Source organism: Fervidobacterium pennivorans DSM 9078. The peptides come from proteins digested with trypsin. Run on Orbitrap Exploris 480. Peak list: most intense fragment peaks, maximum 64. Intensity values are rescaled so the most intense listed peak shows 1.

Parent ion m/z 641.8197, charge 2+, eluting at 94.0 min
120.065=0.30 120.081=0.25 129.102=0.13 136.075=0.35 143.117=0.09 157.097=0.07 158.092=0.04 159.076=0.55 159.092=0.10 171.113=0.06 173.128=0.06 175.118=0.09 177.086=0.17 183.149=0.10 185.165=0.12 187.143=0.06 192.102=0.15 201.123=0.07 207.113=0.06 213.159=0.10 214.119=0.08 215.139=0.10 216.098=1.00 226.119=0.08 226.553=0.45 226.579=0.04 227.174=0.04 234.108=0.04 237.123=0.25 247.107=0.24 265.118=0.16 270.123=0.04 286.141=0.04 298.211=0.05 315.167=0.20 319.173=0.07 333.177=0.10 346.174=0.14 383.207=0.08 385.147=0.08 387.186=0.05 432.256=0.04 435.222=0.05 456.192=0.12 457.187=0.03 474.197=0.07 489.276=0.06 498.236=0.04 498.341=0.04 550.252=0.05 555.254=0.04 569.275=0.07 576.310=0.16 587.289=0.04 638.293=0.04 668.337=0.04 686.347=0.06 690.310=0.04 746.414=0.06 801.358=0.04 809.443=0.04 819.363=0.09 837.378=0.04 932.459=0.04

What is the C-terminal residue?
T, threonine.

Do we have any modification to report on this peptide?
Nope.

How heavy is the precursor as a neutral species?
A neutral mass of 1281.625 Da follows from (m/z − 1.00728) × 2.

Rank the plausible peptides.
YTVADWTIVGGT
Assignment confidence: 99%

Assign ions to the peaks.
y1 (120.065); int VG-CO (129.102); imm. Y (136.075); int VA-CO (143.117); int VG (157.097); y2-H2O (159.076); imm. W (159.092); int VA (171.113); int TV-CO (173.128); y2 (177.086); int IV-CO (185.165); int TI-CO (187.143); int TV (201.123); int IV (213.159); int VGG (214.119); int TI (215.139); y3-H2O (216.098); y3 (234.108); a2 (237.123); b2-H2O (247.107); b2 (265.118); int VAD (286.141); y4-H2O (315.167); y4 (333.177); b3-H2O (346.174); int TVAD (387.186); b4 (435.222); int ADWT (474.197); b5 (550.252); b7-H2O (819.363); b7 (837.378); b8-H2O (932.459)

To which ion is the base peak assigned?
The m/z 216.098 peak is y3-H2O, meaning the last 3 residues (GGT), charge 1+ after loss of water.